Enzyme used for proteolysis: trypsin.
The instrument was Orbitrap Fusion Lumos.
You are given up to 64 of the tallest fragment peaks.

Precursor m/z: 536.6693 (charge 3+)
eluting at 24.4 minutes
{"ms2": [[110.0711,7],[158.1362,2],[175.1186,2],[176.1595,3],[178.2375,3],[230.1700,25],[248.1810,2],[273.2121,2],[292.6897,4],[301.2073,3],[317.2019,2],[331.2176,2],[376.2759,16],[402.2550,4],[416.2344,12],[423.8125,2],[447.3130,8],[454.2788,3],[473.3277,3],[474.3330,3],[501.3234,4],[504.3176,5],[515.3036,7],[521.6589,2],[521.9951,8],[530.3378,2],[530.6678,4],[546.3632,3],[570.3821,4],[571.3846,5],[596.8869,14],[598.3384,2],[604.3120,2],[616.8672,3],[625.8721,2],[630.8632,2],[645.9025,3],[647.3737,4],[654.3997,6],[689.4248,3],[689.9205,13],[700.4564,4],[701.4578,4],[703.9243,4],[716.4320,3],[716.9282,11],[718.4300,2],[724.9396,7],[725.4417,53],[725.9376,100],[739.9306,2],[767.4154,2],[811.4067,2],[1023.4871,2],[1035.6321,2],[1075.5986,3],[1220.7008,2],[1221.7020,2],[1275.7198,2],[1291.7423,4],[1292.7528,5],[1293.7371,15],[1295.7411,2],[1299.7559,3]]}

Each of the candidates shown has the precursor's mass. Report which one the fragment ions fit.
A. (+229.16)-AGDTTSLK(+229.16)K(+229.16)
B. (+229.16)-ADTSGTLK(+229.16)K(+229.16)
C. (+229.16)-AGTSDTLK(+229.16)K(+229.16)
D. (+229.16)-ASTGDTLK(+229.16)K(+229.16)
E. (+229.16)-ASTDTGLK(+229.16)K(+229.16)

Answer: B, (+229.16)-ADTSGTLK(+229.16)K(+229.16).

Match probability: 99%
Peak assignments: tag ion at 230.1700; a1 at 273.2121; b1 at 301.2073; y1 at 376.2759; b2 at 416.2344; y3++ at 423.8125; y4++ at 474.3330; parent-H2O+++ at 530.6678; y6++ at 546.3632; y7++ at 596.8869; b4 at 604.3120; b8++ at 616.8672; y8++ at 654.3997